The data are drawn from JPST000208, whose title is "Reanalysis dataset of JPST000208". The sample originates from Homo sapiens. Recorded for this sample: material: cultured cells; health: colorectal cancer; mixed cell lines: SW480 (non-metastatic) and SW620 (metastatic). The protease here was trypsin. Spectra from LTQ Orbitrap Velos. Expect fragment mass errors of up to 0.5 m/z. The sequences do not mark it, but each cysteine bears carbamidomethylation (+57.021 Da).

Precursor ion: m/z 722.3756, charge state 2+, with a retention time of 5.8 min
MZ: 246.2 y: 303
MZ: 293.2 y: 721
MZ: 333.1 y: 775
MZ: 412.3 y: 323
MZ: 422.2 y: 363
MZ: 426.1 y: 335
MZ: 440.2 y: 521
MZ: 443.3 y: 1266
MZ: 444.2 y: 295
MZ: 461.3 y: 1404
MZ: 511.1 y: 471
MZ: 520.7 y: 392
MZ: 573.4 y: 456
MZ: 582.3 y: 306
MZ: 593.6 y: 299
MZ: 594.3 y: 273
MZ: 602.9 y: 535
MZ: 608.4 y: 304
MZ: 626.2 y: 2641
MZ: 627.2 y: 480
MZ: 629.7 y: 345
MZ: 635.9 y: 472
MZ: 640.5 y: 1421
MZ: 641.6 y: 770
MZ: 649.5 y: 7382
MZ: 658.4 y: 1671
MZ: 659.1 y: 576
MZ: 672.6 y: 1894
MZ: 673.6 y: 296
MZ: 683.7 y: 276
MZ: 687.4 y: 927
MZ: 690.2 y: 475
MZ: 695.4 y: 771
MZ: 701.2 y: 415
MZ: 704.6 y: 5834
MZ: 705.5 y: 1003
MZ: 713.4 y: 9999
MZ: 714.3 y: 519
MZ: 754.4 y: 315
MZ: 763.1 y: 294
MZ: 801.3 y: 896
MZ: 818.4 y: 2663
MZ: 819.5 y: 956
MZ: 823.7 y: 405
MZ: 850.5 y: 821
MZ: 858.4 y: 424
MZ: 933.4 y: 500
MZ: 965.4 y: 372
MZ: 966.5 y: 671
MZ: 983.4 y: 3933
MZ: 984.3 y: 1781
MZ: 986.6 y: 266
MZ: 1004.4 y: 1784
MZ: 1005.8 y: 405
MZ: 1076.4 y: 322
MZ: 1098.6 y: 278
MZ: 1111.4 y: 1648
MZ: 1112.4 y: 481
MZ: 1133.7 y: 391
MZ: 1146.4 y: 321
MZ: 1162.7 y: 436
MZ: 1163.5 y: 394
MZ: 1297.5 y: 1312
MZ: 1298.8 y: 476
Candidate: (pyro)-QKAEADKNDKSVK - high
Formula: C60H102N18O23
Calculated monoisotopic mass: 1442.7365 Da
Bond coverage: 7 of 12
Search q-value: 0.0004
Protein: Heat shock protein HSP 90-alpha (HSP90AA1, P07900)
Protein positions: 648-660
Marked peaks: 246.2 -> y2; 293.2 -> b3-H2O; 333.1 -> y3; 412.3 -> a4; 422.2 -> b4-H2O; 440.2 -> b4; 443.3 -> y4-H2O; 461.3 -> y4; 511.1 -> b5; 626.2 -> b6; 627.2 -> b6 iso1; 649.5 -> b12++; 713.4 -> parent-H2O++; 818.4 -> y7; 819.5 -> y7 iso1; 933.4 -> y8; 965.4 -> b9-H2O; 983.4 -> b9; 984.3 -> b9 iso1; 1004.4 -> y9; 1111.4 -> b10; 1112.4 -> b10 iso1; 1297.5 -> b12